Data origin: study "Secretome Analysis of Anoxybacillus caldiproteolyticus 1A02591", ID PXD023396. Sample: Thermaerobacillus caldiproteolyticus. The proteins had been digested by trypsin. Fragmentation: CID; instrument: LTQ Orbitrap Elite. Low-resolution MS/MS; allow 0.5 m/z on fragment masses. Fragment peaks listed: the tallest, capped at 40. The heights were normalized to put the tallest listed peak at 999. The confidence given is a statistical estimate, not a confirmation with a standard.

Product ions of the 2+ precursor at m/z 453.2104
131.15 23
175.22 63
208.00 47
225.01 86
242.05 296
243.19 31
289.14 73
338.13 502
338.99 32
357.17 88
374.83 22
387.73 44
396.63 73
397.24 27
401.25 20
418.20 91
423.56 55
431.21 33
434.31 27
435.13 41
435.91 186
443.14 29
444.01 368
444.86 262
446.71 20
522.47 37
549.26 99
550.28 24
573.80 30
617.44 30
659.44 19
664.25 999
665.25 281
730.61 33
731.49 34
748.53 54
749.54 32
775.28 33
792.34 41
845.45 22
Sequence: LQDMENR (prob. 99%)
Formula: C35H60N12O14S; Monoisotopic mass: 904.4073 Da; Error: -1.1 ppm; Explained intensity: 61%; Bond coverage: 6 of 6; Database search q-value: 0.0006; Organism: Thermaerobacillus caldiproteolyticus; Observed mass: 904.406 Da; Stretches of unproven order: none
Annotated peaks:
131.15 23 ?
175.22 63 y1
208.00 47 ?
225.01 86 b2-NH3
242.05 296 b2
243.19 31 ?
289.14 73 y2
338.13 502 ?
338.99 32 ?
357.17 88 b3
374.83 22 ?
387.73 44 ?
396.63 73 y6²⁺
397.24 27 ?
401.25 20 y3-NH3
418.20 91 y3
423.56 55 ?
431.21 33 ?
434.31 27 ?
435.13 41 ?
435.91 186 ?
443.14 29 ?
444.01 368 precursor-H2O²⁺
444.86 262 ?
446.71 20 ?
522.47 37 ?
549.26 99 y4
550.28 24 y4 isotope
573.80 30 ?
617.44 30 ?
659.44 19 ?
664.25 999 y5
665.25 281 y5 isotope
730.61 33 ?
731.49 34 ?
748.53 54 ?
749.54 32 ?
775.28 33 y6-NH3
792.34 41 y6
845.45 22 ?